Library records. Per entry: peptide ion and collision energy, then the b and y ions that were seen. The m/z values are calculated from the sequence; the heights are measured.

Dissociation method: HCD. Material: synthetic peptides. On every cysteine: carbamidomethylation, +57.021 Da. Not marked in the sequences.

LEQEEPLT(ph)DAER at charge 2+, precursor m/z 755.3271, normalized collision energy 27
1267.520(2) [y10]
1139.462(12) [y9]
1010.419(14) [y8]
881.376(100) [y7]
839.415(2) [b7]
698.785(5) [y11 2+]
671.240(5) [y5]
634.264(16) [y10 2+]
629.278(24) [b5]
505.713(3) [y8 2+]
500.235(19) [b4]
490.226(11) [y4]
441.192(21) [y7 2+]
375.199(8) [y3]
371.193(22) [b3]
304.162(3) [y2]
243.134(21) [b2]
175.119(5) [y1]

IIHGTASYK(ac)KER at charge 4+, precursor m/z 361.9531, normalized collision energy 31
1081.564(6) [y9]
1024.542(4) [y8]
923.495(17) [y7]
852.457(27) [y6]
765.425(26) [y5]
609.815(14) [y10 2+]
602.362(63) [y4]
541.285(43) [y9 2+]
522.303(1) [b5]
512.775(10) [y8 2+]
462.251(23) [y7 2+]
444.574(5) [y11 3+]
432.257(75) [y3]
426.732(28) [y6 2+]
406.879(100) [y10 3+]
383.216(21) [y5 2+]
381.217(1) [b10 3+]
364.234(4) [b3]
304.162(30) [y2]
301.685(21) [y4 2+]
216.632(4) [y3 2+]
182.621(4) [b3 2+]
175.119(28) [y1]

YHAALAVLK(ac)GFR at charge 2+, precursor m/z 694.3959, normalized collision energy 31
1087.662(100) [y10]
1016.625(45) [y9]
1009.583(1) [b9]
945.588(28) [y8]
839.477(2) [b8]
832.504(35) [y7]
761.467(15) [y6]
726.393(4) [b7]
662.398(11) [y5]
627.325(6) [b6]
612.864(25) [y11 2+]
556.288(10) [b5]
549.314(6) [y4]
443.204(15) [b4]
379.209(5) [y3]
372.167(33) [b3]
301.130(83) [b2]
175.119(3) [y1]

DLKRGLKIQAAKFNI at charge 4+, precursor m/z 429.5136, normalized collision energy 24
735.451(7) [b13 2+]
663.382(9) [y6]
661.917(7) [b12 2+]
597.870(17) [b11 2+]
592.345(9) [y5]
562.351(4) [b10 2+]
534.007(20) [y14 3+]
528.651(20) [b14 3+]
526.832(4) [b9 2+]
521.308(7) [y4]
496.312(100) [y13 3+]
490.637(35) [b13 3+]
462.803(7) [b8 2+]
453.614(11) [y12 3+]
441.614(4) [b12 3+]
406.261(9) [b7 2+]
398.915(2) [b11 3+]
375.236(2) [b10 3+]
257.161(4) [b4 2+]
246.145(4) [y2]
229.118(9) [b2]
132.102(22) [y1]

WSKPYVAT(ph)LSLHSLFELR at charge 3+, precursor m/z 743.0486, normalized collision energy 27
1214.689(4) [y10]
1101.605(9) [y9]
1014.573(6) [y8]
977.514(9) [y16 2+]
970.471(7) [b16 2+]
913.466(100) [y15 2+]
901.489(15) [y7]
783.408(6) [y13 2+]
764.430(28) [y6]
761.398(4) [b6]
733.874(12) [y12 2+]
732.358(8) [b12 2+]
677.398(15) [y5]
607.848(16) [y10 2+]
564.314(8) [y4]
551.306(8) [y9 2+]
507.790(6) [y8 2+]
451.248(18) [y7 2+]
402.214(17) [b3]
288.203(23) [y2]
274.119(11) [b2]
175.119(7) [y1]